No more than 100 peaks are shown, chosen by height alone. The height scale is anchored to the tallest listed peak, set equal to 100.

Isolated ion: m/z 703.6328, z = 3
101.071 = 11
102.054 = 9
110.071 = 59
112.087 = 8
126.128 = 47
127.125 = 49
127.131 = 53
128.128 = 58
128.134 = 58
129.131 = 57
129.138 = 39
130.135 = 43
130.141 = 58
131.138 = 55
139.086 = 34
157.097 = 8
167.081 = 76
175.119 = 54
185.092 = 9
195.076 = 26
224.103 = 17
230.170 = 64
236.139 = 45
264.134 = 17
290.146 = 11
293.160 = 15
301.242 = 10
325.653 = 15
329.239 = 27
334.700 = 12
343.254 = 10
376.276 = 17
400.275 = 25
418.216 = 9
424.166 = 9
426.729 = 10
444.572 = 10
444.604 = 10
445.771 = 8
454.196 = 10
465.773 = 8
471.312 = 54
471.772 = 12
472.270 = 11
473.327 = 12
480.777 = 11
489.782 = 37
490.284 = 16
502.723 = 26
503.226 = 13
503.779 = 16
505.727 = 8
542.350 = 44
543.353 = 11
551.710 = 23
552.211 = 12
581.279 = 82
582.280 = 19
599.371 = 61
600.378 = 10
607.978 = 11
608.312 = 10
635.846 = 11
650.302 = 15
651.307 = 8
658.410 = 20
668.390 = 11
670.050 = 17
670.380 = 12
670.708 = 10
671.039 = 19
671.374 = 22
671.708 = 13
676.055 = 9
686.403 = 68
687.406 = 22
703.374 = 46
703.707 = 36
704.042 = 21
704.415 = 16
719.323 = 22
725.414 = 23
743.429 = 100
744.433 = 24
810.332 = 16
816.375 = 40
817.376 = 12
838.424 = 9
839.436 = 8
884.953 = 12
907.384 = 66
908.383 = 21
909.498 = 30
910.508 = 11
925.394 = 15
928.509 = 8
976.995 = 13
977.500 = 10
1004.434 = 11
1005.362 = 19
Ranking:
1. (tmt)-VAAAGSGPS(ph)PPC(cam)S(ph)PGHDR (prob. 99%)
Monoisotopic mass: 2107.8751 Da | Error: +0.7 ppm | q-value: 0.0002 | Neutral mass: 2107.877 Da
Matched peaks: y1 = 175.119 | y2 = 290.146 | y5 = 581.279 | y8 = 1005.362 | y9^2+ = 551.710 | b1 = 329.239 | b2 = 400.275 | b3 = 471.312 | b4 = 542.350 | b5 = 599.371 | b6 = 686.403 | b7 = 743.429 | y6-98 = 650.302 | y6-98^2+ = 325.653 | y7-98 = 810.332 | y8-98 = 907.384 | y8-98^2+ = 454.196 | y9-98 = 1004.434 | y9-98^2+ = 502.723 | b6-18 = 668.390 | b7-18 = 725.414 | b9-98 = 909.498 | a1 = 301.242 | a6 = 658.410 | immonium H = 110.071 | immonium R-17 = 112.087 | cleaved tag = 230.170 | reporter ion = 126.128 | reporter ion = 127.125 | reporter ion = 127.131 | reporter ion = 128.128 | reporter ion = 128.134 | reporter ion = 129.131 | reporter ion = 129.138 | reporter ion = 130.135 | reporter ion = 130.141 | reporter ion = 131.138 | y9-98^2+ 13C = 503.226 | b4 13C = 543.353 | y9^2+ 13C = 552.211 | y5 13C = 582.280 | b5 13C = 600.378 | y6-98 13C = 651.307 | b6 13C = 687.406 | b7 13C = 744.433 | y8-98 13C = 908.383 | b9-98 13C = 910.508

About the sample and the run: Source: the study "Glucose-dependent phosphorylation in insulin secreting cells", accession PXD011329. Sample: Rattus norvegicus. Sample conditions: strain: INS-1E; material: cell lysate; medium: Krebs-Ringer bicarbonate HEPES buffer; extract: TiO2 phosphopeptide-enriched; multiplexed conditions: high glucose 16.7 mM and low glucose 2.5 mM at 5, 30 and 60 min. Enzymatic digestion was performed using trypsin. The spectra were recorded on LTQ Orbitrap Elite.